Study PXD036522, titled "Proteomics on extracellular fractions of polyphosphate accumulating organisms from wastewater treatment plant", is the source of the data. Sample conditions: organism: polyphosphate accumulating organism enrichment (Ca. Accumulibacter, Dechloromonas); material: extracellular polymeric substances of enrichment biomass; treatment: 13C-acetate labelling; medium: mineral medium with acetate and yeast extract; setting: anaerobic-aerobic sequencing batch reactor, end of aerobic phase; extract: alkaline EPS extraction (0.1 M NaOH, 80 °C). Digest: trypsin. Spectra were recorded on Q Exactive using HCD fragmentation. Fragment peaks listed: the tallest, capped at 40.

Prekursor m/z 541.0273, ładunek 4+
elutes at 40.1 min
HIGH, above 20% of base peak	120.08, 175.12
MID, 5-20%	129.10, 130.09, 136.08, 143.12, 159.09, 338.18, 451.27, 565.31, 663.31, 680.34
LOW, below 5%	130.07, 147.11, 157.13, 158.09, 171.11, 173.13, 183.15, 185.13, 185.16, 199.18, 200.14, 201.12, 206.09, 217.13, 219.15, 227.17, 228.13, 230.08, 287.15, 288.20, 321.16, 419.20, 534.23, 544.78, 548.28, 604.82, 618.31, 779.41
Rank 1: FRDDGRDILFFVDNIYR
Confidence: 0.99
Modifications: none
Calculated mass: 2160.0752 Da
Matched intensity: 77%
Cleavages seen: 10 of 16
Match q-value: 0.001
Order taken from the database: F1-D3, G5-L9
Peak labels: Imm-F at 120.08, Imm-Y at 136.08, y1-NH3 at 158.09, y1 at 175.12, int IL-CO at 199.18, int NI-CO at 200.14, int IL at 227.17, int NI at 228.13, int DN at 230.08, b2-NH3 at 287.15, y2-NH3 at 321.16, y2 at 338.18, b3 at 419.20, y3 at 451.27, b4 at 534.23, b9²⁺ at 544.78, y4-NH3 at 548.28, y4 at 565.31, b10²⁺ at 618.31, y5-NH3 at 663.31, y5 at 680.34, y6 at 779.41